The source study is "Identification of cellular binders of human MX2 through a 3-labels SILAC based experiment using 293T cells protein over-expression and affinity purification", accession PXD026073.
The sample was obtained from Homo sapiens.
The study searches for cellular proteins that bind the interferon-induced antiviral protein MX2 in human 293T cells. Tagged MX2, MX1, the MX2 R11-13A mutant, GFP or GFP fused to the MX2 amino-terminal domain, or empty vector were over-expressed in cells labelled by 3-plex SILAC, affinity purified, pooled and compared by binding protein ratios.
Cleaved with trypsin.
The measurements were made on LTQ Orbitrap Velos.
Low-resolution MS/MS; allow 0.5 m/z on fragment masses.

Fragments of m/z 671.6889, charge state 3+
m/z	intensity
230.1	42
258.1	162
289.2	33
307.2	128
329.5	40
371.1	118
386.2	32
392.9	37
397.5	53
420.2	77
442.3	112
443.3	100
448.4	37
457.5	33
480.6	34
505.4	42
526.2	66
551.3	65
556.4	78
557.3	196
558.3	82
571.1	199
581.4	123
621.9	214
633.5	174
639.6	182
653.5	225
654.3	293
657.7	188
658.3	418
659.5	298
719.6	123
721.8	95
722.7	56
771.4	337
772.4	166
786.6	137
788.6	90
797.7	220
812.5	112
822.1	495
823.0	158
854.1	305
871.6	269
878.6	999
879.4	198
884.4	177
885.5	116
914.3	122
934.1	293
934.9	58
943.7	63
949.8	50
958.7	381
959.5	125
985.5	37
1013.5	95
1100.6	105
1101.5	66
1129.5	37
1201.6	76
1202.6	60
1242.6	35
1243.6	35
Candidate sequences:
1. PC[Carbamidomethyl]LAEKLTSELITHIC[Carbamidomethyl]K	near certain, 99%
Elemental formula: C87H149N23O27S2
Precursor mass error: +0.7 ppm
Cleavages seen: 16 of 16
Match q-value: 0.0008
Organism: Homo sapiens
Order taken from the database: none
Peaks accounted for:
mz,ion
878.6,y15++
822.1,y14++
658.3,y5+
958.7,y16++
771.4,y6+
854.1,b15++
934.1,b16++
797.7,b14++
621.9,b11++
571.1,b5+
557.3,y4+
657.7,y11++
639.6,y16+++
884.4,y7+
772.4,y6+ isotope
258.1,b2+
786.6,y13++
307.2,y2+
371.1,b3+
885.5,y7+ isotope
812.5,b7+
442.3,b4+
1100.6,y9+
1013.5,y8+
721.8,y12++
788.6,b14-H2O++
558.3,y4+ isotope
556.4,b10-H2O++
420.2,y3+
1201.6,y10+
1101.5,y9+ isotope
1202.6,y10+ isotope
230.1,a2+
448.4,b8-H2O++
1129.5,b10+
1242.6,b11+
457.5,b8++
289.2,y2-H2O+
386.2,y6++